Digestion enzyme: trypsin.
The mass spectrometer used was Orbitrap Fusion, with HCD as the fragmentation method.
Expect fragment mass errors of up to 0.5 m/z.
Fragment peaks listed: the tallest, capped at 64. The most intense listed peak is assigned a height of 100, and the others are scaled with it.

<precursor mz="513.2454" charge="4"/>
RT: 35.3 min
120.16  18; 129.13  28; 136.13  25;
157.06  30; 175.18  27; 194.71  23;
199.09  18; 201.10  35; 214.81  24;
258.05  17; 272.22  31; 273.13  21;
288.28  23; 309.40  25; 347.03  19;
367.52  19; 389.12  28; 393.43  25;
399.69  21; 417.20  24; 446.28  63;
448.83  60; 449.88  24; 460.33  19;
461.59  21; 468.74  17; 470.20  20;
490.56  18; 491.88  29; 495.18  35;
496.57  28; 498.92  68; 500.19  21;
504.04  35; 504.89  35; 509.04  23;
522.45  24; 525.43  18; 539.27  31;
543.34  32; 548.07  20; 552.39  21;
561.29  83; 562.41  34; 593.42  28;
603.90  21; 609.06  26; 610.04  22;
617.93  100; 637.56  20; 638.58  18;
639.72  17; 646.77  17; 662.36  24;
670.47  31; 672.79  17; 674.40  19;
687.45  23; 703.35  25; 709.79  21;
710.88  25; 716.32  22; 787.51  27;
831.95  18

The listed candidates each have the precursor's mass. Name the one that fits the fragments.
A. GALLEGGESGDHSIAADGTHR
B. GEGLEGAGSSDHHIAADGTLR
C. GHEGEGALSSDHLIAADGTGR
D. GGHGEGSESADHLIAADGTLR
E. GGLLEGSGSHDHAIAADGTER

GGHGEGSESADHLIAADGTLR, option D. Count of matched b and y ions: 11 for A, 15 for B, 9 for C, 17 for D and 10 for E.

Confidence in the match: very strong, 99%
Assigned peaks:
m/z 175.18: y1+
m/z 288.28: y2+
m/z 446.28: y4+
m/z 561.29: y5+
m/z 703.35: y7+
m/z 670.47: y13++
m/z 495.18: b6+
m/z 399.69: b9++
m/z 617.93: b13++
m/z 674.40: b14++
m/z 709.79: b15++
m/z 157.06: y1-H2O+
m/z 552.39: b12-H2O++
m/z 509.04: precursor-H2O++++
m/z 562.41: y5+ M+1